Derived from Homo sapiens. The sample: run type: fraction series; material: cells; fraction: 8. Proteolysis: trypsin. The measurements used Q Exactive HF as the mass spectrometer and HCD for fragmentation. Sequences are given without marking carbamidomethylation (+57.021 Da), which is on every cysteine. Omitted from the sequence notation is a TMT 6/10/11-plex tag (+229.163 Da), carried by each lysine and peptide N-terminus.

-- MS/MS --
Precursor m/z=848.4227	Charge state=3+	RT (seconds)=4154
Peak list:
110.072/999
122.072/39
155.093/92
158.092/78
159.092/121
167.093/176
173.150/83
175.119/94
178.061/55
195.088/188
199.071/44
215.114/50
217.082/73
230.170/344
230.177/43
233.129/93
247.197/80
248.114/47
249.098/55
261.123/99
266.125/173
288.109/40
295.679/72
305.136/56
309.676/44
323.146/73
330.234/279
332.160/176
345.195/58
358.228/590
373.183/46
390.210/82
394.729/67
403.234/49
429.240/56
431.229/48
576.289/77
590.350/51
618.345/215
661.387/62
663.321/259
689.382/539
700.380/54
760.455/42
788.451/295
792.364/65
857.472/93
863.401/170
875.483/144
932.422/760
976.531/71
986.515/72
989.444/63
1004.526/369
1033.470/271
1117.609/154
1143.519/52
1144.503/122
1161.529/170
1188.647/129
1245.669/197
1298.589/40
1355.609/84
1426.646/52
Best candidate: QPYAVSELAGHQTS(-h2o)AESWGTGR (highly likely)
Chemical formula: C108[13C]4H168N31[15N]O36
Precursor mass error: +2.3 ppm
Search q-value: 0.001
Source protein: Large ribosomal subunit protein uL4 (RPL4, P36578)
Residues: 50-71
Precursor neutral mass: 2542.246 Da
Residues the ladder does not order: P2-Y3, G19-G21
Peak identities: 110.072 = imm(H), 158.092 = y1-NH3+, 159.092 = imm(W), 167.093 = internal-GH-CO, 175.119 = y1+, 195.088 = internal-GH, 199.071 = internal-SE-H2O, 215.114 = y2-NH3+, 217.082 = internal-SE, 230.170 = cleaved tag, 233.129 = internal-PY-CO, 261.123 = internal-PY, 266.125 = internal-HQ, 323.146 = internal-GHQ, 330.234 = a1+, 332.160 = y6++, 358.228 = b1+, 373.183 = y4-NH3+, 390.210 = y4+, 431.229 = internal-PYAV, 576.289 = y5+, 590.350 = a3+, 618.345 = b3+, 661.387 = a4+, 663.321 = y6+, 689.382 = b4+, 760.455 = a5+, 788.451 = b5+, 792.364 = y7+, 857.472 = b6-H2O+, 863.401 = y8+, 875.483 = b6+, 932.422 = y9+, 976.531 = a7+, 986.515 = b7-H2O+, 1004.526 = b7+, 1033.470 = y10+, 1117.609 = b8+, 1143.519 = y11-H2O+, 1144.503 = y11-NH3+, 1161.529 = y11+, 1188.647 = b9+, 1245.669 = b10+, 1298.589 = y12+, 1355.609 = y13+, 1426.646 = y14+